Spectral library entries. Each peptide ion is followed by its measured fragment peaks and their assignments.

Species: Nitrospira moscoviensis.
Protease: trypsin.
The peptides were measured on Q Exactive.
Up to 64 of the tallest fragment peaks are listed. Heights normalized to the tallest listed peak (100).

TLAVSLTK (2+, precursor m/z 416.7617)
60.045 3 immonium S
70.066 23
72.032 5
72.082 16 immonium V
74.061 16 a1
84.045 8
84.082 15 immonium K-NH3
86.097 97 immonium L/I
97.065 3
101.072 15
110.072 13
111.081 8
120.081 49
123.081 5
123.117 5
129.092 3
129.103 19 y1-H2O
130.087 4 y1-NH3
136.076 7
143.118 11 internal AV-CO
147.113 8 y1
159.113 3 internal VS-CO
169.086 9
171.101 6
171.114 6 internal AV
173.093 4
173.129 13 internal SL-CO
175.119 17
183.102 3
184.018 4
187.109 4 internal VS
187.144 100 a2
196.989 6
201.124 9 internal SL
202.108 14
205.098 9
212.013 14
213.993 5
215.001 4
215.139 15 b2
216.123 10
229.107 11
230.150 4 y2-H2O
231.171 4
232.003 4
233.165 7
240.135 7 internal AVS-H2O
246.019 4
248.161 18 y2
252.045 5
256.003 12
258.145 10 internal AVS
274.013 9
282.181 4
316.025 9
353.220 4
361.247 5 y3
448.278 9 y4
459.267 6
547.350 4 y5
559.344 3
574.294 6
618.384 17 y6
632.369 3
Confidence: 99%

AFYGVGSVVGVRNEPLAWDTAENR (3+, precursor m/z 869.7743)
181.098 5
183.149 4 internal PL-CO
191.118 67 a2
205.098 12
211.144 5 internal PL
219.113 38 b2
221.092 22 internal YG
226.119 8
228.134 5
245.165 8
272.136 9 y2-NH3
273.161 11
275.139 5
276.135 6
283.144 11 internal FY-CO
289.162 34 y2
292.130 6
292.166 6
311.140 5 internal FY
320.161 8 internal YGV
323.138 4
337.153 6
368.161 6 internal FYG
382.169 6
391.200 5
396.156 15
411.203 6 a4
422.208 4
439.195 20 b4
489.243 6 y4
493.243 8
510.273 9
590.291 70 y5
643.392 9
705.318 18 y6
774.430 5
786.380 7 y13 2+
864.427 23 y15 2+
888.474 9
891.394 16 y7
898.477 9
913.963 29 y16 2+
962.432 15 y8
963.490 15 y17 2+
1007.014 20 y18 2+
1017.527 7
1018.511 5
1026.526 7 y19-H2O 2+
1027.014 13 y19-NH3 2+
1035.525 100 y19 2+
1054.560 5
1076.536 5 y20-NH3 2+
1085.057 18 y20 2+
1105.058 7 y21-NH3 2+
1113.568 59 y21 2+
1172.570 30 y10
1186.599 6
1195.104 27 y22 2+
1217.630 5
1277.632 13
1391.684 5
1480.755 11
1636.850 6
1637.840 8
Confidence: 99%